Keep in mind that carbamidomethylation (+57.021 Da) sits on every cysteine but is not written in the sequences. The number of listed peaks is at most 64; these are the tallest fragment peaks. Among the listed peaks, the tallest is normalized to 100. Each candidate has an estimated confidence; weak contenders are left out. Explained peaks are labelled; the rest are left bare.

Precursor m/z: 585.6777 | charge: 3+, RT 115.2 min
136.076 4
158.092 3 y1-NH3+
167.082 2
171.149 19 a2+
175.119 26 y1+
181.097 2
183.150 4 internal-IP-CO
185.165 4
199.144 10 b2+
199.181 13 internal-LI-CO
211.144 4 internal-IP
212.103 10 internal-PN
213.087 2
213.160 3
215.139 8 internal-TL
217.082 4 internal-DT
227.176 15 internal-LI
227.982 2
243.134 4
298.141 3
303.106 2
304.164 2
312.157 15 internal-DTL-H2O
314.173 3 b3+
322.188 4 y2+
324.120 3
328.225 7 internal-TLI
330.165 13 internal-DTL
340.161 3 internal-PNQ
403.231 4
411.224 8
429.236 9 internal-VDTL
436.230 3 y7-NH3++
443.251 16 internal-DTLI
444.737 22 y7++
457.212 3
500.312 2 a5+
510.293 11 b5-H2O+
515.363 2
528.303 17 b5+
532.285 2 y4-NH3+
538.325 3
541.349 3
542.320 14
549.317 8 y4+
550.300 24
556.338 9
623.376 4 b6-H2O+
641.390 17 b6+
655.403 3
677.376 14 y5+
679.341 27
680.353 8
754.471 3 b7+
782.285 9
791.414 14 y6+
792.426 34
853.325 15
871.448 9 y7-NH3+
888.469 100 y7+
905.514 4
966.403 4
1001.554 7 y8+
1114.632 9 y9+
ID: VVDTLIIIPNQNLFR (confidence 0.99)
PTMs: none | Formula: C81H135N21O22 | Precursor error: +1.3 ppm | Cleavages seen: 11 of 14 | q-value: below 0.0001 | Order not shown by the fragments: T4-L5, N12-L13
Probable co-eluting peptide: YGDM(ox)APMAIIEFVER/3 at m/z 586.61, with y2+ 304.164, y3+ 403.231, y4+ 550.300, y5+ 679.341, b7+ 782.285, y6+ 792.426, b8+ 853.325, y7+ 905.514, b9+ 966.403

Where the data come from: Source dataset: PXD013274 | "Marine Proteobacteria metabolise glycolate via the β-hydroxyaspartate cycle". Sample from Paracoccus denitrificans PD1222. Sample conditions: strain: PD1222; material: cells; time: mid-exponential phase; extract: SDS lysate, tryptic peptides (SP3). Protein cleavage by trypsin. The measurements were made on Q Exactive.